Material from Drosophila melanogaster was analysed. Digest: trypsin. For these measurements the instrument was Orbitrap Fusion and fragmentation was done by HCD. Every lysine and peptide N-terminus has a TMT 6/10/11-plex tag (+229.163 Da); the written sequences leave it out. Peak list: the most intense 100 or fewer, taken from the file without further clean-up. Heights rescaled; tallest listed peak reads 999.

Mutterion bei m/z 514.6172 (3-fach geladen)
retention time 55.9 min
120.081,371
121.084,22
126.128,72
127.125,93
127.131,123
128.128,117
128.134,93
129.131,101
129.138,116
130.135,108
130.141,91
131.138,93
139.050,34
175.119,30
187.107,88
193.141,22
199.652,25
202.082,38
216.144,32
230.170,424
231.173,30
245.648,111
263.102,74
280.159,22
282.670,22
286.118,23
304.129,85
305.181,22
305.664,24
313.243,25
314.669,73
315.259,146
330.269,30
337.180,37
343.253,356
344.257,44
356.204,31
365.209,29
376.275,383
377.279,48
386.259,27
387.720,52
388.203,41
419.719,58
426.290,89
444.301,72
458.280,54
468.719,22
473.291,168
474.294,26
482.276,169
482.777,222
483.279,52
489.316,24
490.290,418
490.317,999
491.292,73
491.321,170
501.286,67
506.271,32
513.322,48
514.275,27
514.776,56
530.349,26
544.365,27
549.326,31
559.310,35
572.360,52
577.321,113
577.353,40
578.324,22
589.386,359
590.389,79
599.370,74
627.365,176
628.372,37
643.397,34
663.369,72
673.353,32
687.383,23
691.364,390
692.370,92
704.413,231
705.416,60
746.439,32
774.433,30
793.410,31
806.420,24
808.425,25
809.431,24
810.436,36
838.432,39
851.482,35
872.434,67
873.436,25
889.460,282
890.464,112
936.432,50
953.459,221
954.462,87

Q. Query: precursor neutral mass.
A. (m/z − 1.00728) × 3 = 1540.830 Da.

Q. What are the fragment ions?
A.
* 120.08 = F immonium
* 121.08 = F immonium M+1
* 126.13 = reporter
* 127.13 = reporter
* 127.13 = reporter
* 128.13 = reporter
* 128.13 = reporter
* 129.13 = reporter
* 129.14 = reporter
* 130.14 = reporter
* 130.14 = reporter
* 131.14 = reporter
* 202.08 = internal SN
* 230.17 = cleaved tag
* 231.17 = cleaved tag M+1
* 263.10 = internal FD
* 315.26 = a1+
* 343.25 = b1+
* 344.26 = b1+ M+1
* 376.28 = y1+
* 377.28 = y1+ M+1
* 426.29 = b2-CH4SO+
* 473.29 = y2-NH3+
* 474.29 = y2-NH3+ M+1
* 490.29 = b2+
* 490.32 = y2+
* 491.29 = b2+ M+1
* 491.32 = y2+ M+1
* 513.32 = b3-CH4SO+
* 549.33 = a3+
* 559.31 = b3-H2O+
* 572.36 = y3-NH3+
* 577.32 = b3+
* 578.32 = b3+ M+1
* 589.39 = y3+
* 590.39 = y3+ M+1
* 627.37 = b4-CH4SO+
* 628.37 = b4-CH4SO+ M+1
* 663.37 = a4+
* 673.35 = b4-H2O+
* 687.38 = y4-NH3+
* 691.36 = b4+
* 692.37 = b4+ M+1
* 704.41 = y4+
* 705.42 = y4+ M+1
* 774.43 = b5-CH4SO+
* 810.44 = a5+
* 838.43 = b5+
* 851.48 = y5+
* 889.46 = b6-CH4SO+
* 890.46 = b6-CH4SO+ M+1
* 936.43 = b6-NH3+
* 953.46 = b6+
* 954.46 = b6+ M+1

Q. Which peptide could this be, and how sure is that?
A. IM[Oxidation]SNFDVNK, probability 0.99

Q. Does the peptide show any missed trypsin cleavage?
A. None present.

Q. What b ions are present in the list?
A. b1, b2, b3, b4, b5 and b6.